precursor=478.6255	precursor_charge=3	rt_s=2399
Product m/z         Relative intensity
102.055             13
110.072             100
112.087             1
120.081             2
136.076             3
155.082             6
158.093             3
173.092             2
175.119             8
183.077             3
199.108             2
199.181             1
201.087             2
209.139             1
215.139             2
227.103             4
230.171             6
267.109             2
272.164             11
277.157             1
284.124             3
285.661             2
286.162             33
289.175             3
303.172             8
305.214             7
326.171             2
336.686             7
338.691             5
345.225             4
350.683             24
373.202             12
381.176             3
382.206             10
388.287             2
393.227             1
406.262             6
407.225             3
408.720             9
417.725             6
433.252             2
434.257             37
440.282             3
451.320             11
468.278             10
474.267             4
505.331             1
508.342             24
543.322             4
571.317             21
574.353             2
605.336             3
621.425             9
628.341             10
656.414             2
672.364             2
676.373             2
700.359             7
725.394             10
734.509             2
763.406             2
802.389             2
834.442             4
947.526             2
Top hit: (+304.21)-EHELLGK(+304.21)
How sure: secure
Mods: a TMTpro tag on the N-terminus and a TMTpro tag on K7; Monoisotopic mass: 1432.8535 Da; Precursor mass error: +0.8 ppm; Share of listed intensity explained: 61%; Order taken from the database: none
Labelled peaks: y1 at 451.320, y2 at 508.342, y3 at 621.425, y4 at 734.509, b1 at 434.257, b2 at 571.317, b2++ at 286.162, b3 at 700.359, b3++ at 350.683, b4++ at 407.225, b2-H2O++ at 277.157, a1 at 406.262, a2 at 543.322, a3 at 672.364, internal HE at 267.109, imm. E at 102.055, imm. H at 110.072, cleaved tag at 305.214
Apparently also in the isolation window: (+304.21)-YHASAIHVPGPEVAR, 4+, precursor 477.77. Ions: y1 at 175.119, y3 at 345.225, y4 at 474.267, b2 at 605.336, y6 at 628.341, b3 at 676.373, y7 at 725.394, b4 at 763.406, b5 at 834.442, b6 at 947.526

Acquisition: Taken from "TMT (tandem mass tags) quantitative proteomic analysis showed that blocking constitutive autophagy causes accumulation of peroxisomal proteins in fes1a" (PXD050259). Source organism: Arabidopsis thaliana. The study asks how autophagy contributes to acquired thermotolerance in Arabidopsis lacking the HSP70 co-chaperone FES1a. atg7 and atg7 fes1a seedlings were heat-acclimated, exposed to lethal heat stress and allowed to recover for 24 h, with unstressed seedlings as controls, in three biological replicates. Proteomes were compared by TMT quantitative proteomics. Conditions of this sample: material: seedlings; medium: MS solid medium. Digestion: trypsin. Note that the data were acquired on Q Exactive HF with HCD fragmentation.